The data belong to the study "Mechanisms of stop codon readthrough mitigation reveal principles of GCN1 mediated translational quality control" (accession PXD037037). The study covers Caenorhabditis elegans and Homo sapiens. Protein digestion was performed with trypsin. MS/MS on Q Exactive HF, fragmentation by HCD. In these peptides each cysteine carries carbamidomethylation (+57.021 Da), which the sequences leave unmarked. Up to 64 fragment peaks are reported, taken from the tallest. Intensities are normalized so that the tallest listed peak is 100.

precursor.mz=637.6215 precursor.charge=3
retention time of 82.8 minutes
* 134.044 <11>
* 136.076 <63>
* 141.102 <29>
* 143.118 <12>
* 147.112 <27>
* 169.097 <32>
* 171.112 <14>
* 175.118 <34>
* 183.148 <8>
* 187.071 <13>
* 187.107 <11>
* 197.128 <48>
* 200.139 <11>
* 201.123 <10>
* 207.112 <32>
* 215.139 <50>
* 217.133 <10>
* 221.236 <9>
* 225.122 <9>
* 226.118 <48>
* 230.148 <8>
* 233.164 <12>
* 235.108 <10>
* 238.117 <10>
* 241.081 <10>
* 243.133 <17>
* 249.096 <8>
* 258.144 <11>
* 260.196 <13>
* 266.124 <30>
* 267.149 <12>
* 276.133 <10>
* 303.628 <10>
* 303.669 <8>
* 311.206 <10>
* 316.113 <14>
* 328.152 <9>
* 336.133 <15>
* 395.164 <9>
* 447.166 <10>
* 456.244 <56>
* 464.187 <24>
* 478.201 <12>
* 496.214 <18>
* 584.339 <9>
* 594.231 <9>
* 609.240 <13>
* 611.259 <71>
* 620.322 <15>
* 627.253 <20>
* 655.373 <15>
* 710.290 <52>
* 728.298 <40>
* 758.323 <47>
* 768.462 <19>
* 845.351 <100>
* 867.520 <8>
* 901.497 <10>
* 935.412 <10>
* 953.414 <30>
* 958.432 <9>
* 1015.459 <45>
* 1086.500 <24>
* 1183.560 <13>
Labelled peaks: y1 +R = 175.12 | y3 +Q(+0.98)C = 464.19 | y4 +F = 611.26 | y5 +F = 758.32 | y6 +S = 845.35 | y7 +L = 958.43 | y8 +G = 1015.46 | y9 +A = 1086.50 | y10 +P = 1183.56 | b2 +HQ = 266.12 | b3 +E = 395.16 | b4 +T = 496.21 | b5 +M = 627.25 | b6 +T = 728.30 | b9 +PAG = 953.41 | y3-NH3 = 447.17 | y4-NH3 = 594.23 | b2-NH3 = 249.10 | b4-H2O = 478.20 | b5-H2O = 609.24 | b6-H2O = 710.29 | b9-H2O = 935.41 | int(PA-CO) = 141.10 | int(GL-CO) = 143.12 | int(PA) = 169.10 | int(GL) = 171.11 | int(LS) = 201.12 | int(SF-CO) = 207.11 | int(PAG) = 226.12 | int(SF) = 235.11 | int(GLS) = 258.14
Shortlist:
1. HQETMTPAGLSFFQ(+0.98)CR (firm, 99%)
Mods: deamidation on Q14
Molecular formula: C82H123N23O26S2
Calculated monoisotopic mass: 1909.8451 Da
Mass error: -1.3 ppm
Explained intensity: 60%
Cleavages seen: 13 of 15
Protein match: Large ribosomal subunit protein mL38 (MRPL38, Q96DV4)
Residues: 307-322
Organism: Homo sapiens
Measured neutral mass: 1909.843 Da